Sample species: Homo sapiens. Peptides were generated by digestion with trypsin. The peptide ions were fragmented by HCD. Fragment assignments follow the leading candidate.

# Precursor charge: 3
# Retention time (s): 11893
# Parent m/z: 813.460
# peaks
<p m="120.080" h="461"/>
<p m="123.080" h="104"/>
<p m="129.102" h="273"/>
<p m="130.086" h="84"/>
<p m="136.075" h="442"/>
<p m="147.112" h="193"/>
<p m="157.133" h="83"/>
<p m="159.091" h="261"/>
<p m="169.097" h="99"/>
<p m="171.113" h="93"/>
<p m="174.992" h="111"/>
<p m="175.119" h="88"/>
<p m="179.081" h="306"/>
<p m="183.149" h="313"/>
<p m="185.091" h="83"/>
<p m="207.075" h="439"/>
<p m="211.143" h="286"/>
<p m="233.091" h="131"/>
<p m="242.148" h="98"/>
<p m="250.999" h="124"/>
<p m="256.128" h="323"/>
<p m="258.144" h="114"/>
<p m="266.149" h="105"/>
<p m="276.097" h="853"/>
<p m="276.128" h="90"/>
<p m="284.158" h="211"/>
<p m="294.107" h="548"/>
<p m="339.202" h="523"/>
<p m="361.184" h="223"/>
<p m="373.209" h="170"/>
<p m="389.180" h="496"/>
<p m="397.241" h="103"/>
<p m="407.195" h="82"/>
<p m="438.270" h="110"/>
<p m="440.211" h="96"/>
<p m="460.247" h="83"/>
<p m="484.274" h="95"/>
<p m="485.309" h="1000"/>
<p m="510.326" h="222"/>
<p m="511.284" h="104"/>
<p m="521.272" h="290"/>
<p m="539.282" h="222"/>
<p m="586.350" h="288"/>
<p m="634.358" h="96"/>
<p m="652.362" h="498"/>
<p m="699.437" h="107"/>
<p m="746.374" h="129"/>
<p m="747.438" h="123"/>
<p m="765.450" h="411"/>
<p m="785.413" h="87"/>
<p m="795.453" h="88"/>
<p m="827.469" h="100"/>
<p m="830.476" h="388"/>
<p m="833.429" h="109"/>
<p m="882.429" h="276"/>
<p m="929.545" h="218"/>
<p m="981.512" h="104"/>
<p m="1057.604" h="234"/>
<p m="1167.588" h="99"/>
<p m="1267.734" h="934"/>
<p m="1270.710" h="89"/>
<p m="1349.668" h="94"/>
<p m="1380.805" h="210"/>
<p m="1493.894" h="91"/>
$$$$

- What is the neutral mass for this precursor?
  2437.358 Da, where the mass equals 3 times (m/z − 1.00728).

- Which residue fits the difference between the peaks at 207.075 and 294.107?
  gap=87.032; residue=serine (S); residue mass=87.032

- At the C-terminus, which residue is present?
  The residue is lysine (K).

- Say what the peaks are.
  y1 at 147.112, y4 at 485.309, y5 at 586.350, y6 at 699.437, y7 at 830.476, y8 at 929.545, y9 at 1057.604, y11 at 1267.734, y13 at 1493.894, b1 at 207.075, b2 at 294.107, b3 at 407.195, y1-H2O at 129.102, y1-NH3 at 130.086, y2-NH3 at 258.144, b2-H2O at 276.097, b3-H2O at 389.180, a1 at 179.081, internal PA at 169.097, internal LP-CO at 183.149, internal SP at 185.091, internal LP at 211.143, internal IQ at 242.148, internal PAS at 256.128, internal PSV-H2O at 266.149, internal PSV at 284.158, internal PIQ at 339.202, internal PSVI at 397.241, internal PIQV at 438.270, internal PASPS at 440.211, internal PSVIL at 510.326, internal PASPSV at 539.282, immonium Y at 136.075

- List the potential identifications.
  (carb)-YSLPASPSVILPIQVMLTPLQK (99%)

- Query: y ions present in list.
  y1, y4, y5, y6, y7, y8, y9, y11 and y13.

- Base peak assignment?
  At m/z 485.309: y4, corresponding to the last 4 residues (PLQK), charge 1+.